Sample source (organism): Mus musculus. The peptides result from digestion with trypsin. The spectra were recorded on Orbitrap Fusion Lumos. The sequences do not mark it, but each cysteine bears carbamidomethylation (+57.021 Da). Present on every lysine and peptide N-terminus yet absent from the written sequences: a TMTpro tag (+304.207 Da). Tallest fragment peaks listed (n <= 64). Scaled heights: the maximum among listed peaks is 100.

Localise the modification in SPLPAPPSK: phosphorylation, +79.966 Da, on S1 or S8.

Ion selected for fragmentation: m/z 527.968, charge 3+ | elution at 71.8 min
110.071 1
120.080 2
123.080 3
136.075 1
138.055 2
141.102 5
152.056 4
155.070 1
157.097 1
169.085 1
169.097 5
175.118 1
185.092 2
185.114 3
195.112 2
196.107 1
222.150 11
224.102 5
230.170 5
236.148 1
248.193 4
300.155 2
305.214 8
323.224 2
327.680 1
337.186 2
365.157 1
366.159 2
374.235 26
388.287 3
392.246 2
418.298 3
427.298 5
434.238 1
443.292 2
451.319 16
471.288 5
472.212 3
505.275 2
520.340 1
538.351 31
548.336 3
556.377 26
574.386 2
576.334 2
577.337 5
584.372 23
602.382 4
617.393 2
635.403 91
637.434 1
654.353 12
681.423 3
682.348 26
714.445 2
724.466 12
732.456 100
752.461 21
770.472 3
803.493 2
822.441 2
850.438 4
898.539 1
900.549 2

Localization to S1 is in line with y2 at 538.351, y3 at 635.403 and y4 at 732.456; localization to S8 is not. S[+79.9663]PLPAPPSK, with S1 as the site.

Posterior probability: 99%
Assignments: y1 = 451.319, y2 = 538.351, y3 = 635.403, y4 = 732.456, y5 = 803.493, y6 = 900.549, b1 = 472.212, b3 = 682.348, b5 = 850.438, y2-H2O = 520.340, y3-H2O = 617.393, y4-H2O = 714.445, b2-H3PO4 = 471.288, b3-H3PO4 = 584.372, b4-H3PO4 = 681.423, b5-H3PO4 = 752.461, a3 = 654.353, a5 = 822.441, PA-CO internal = 141.102, PS-CO internal = 157.097, PA internal = 169.097, PS internal = 185.092, PP internal = 195.112, tag ion = 305.214